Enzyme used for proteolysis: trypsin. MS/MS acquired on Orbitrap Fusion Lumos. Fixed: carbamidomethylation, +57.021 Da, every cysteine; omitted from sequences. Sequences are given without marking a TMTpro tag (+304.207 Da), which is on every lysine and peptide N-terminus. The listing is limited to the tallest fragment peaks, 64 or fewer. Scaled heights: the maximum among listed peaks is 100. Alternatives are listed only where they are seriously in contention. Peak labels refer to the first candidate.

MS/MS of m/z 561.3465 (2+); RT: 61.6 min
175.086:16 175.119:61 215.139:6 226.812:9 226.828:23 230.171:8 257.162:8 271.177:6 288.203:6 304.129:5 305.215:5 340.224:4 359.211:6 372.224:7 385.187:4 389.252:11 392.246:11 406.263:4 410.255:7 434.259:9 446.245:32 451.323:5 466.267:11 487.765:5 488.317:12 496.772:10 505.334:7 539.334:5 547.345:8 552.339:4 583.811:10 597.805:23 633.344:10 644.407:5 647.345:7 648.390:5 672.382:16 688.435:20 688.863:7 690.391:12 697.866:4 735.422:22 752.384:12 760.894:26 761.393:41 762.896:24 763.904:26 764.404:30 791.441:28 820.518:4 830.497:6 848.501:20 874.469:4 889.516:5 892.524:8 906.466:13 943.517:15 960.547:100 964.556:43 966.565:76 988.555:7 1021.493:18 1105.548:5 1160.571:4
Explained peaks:
175.119  y(1)
257.162  y(2)-NH3
305.215  tag ion
406.263  a(1)
434.259  b(1)
547.345  b(2)
552.339  precursor-H2O++
648.390  b(3)
688.435  y(6)
735.422  b(4)
830.497  b(5)-H2O
848.501  b(5)
Peptide call: ELTSLVR, 60%; else ELTSIVR, 35%